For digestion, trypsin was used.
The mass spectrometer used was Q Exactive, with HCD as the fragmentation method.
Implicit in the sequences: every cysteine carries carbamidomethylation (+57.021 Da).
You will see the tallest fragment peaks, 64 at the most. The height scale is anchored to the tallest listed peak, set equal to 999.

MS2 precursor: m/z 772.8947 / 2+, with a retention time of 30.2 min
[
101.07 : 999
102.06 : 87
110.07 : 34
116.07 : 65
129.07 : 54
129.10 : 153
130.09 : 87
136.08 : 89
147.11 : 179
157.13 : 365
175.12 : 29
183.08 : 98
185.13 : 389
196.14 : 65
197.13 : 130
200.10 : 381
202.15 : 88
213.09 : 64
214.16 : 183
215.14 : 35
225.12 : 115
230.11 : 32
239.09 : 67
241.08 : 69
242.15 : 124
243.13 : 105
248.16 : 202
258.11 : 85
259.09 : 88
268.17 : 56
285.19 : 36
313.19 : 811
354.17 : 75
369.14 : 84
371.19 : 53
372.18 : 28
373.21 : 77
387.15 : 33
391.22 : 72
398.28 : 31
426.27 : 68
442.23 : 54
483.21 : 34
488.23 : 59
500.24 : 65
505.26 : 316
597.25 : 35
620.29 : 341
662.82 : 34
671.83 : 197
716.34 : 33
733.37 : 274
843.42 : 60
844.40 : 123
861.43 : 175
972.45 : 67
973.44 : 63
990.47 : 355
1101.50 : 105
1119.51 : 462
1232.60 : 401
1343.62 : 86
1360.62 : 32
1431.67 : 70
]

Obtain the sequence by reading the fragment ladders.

Precursor m/z = 772.8947, charge = 2+, neutral mass = 1543.775 Da.

y series, read from the C-terminus, starting from water plus a proton (19.018):
y1 147.11: +128.09 = K
y2 248.16: +101.05 = T
y3 391.22: +143.06 = E(+14.02)
y4 505.26: +114.04 = N
y5 620.29: +115.03 = D
y6 733.37: +113.08 = L/I
y7 861.43: +128.06 = Q
y8 990.47: +129.04 = E
y9 1119.51: +129.04 = E
y10 1232.60: +113.09 = L/I
Last y ion to whole peptide (MH+): 312.18 = an unassigned stretch

b series, read from the N-terminus, starting from a proton (1.007):
b2 185.13: +184.12 = perhaps A + L/I (order unknown)
b3 313.19: +128.06 = Q
b4 426.27: +113.08 = L/I

What the steps support is <184.12>QLEEQLDNE[Methyl]TK; they leave the rest open. Leu and Ile weigh the same, so both are written L.

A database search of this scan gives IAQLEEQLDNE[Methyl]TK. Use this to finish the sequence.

IA accounts for the 184.12 gap (calc. 184.121).
The peptide's calculated mass is 1543.773 Da.

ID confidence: 90%
Annotation: 101.07 (immonium Q); 102.06 (immonium E); 129.10 (y1-H2O); 130.09 (y1-NH3); 147.11 (y1); 157.13 (a2); 185.13 (b2); 200.10 (internal-AQ); 214.16 (internal-QL-CO); 215.14 (internal-LE-CO); 225.12 (internal-LE-H2O); 230.11 (internal-EQ-CO); 241.08 (internal-EE-H2O); 242.15 (internal-QL); 243.13 (internal-LE); 248.16 (y2); 258.11 (internal-EQ); 259.09 (internal-EE); 285.19 (a3); 313.19 (b3); 354.17 (internal-LEE-H2O); 369.14 (internal-EEQ-H2O); 371.19 (internal-QLE); 372.18 (internal-LEE); 373.21 (y3-H2O); 387.15 (internal-EEQ); 391.22 (y3); 398.28 (a4); 426.27 (b4); 442.23 (internal-AQLE); 488.23 (y4-NH3); 500.24 (internal-QLEE); 505.26 (y4); 620.29 (y5); 671.83 (y11-H2O++); 733.37 (y6); 843.42 (y7-H2O); 844.40 (y7-NH3); 861.43 (y7); 973.44 (y8-NH3); 990.47 (y8); 1101.50 (y9-H2O); 1119.51 (y9); 1232.60 (y10); 1343.62 (y11-NH3)